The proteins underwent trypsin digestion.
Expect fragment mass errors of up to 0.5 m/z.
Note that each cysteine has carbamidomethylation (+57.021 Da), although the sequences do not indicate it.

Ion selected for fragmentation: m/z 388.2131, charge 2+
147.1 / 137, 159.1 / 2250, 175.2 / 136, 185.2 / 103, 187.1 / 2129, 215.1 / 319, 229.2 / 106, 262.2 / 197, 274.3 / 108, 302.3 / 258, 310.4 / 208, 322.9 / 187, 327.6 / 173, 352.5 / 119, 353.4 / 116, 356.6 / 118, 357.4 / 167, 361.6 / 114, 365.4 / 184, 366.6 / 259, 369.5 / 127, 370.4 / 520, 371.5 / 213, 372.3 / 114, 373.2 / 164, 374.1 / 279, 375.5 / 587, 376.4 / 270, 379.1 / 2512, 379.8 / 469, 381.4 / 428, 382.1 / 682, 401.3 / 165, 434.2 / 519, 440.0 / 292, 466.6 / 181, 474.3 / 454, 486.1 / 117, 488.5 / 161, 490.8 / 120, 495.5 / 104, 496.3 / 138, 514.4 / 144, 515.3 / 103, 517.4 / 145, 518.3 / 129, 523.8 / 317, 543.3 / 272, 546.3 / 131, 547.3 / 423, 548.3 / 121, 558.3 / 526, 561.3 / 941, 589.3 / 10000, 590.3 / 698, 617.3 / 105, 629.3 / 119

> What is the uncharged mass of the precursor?
Neutral mass = 2 × (m/z − 1.00728) = 774.412 Da.

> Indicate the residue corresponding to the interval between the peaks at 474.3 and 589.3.
The interval measures 115.0 and matches aspartate (D), residue mass 115.0.

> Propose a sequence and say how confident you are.
SVDVIDK
Estimated probability: 99%

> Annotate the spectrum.
a2 = 159.1, b2 = 187.1, b3 = 302.3, parent-18^2+ = 379.1, y4 = 474.3, y5 = 589.3, y5 iso1 = 590.3

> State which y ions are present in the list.
y4 and y5.

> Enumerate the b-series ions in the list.
b2 and b3.

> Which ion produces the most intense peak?
m/z 589.3 is due to y5, that is, the last 5 residues (DVIDK), charge 1+.

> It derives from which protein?
Metalloendopeptidase (CGI_10025876, K1QWK6), residues 1265 to 1271; the same sequence is also encoded elsewhere (other genes: 1).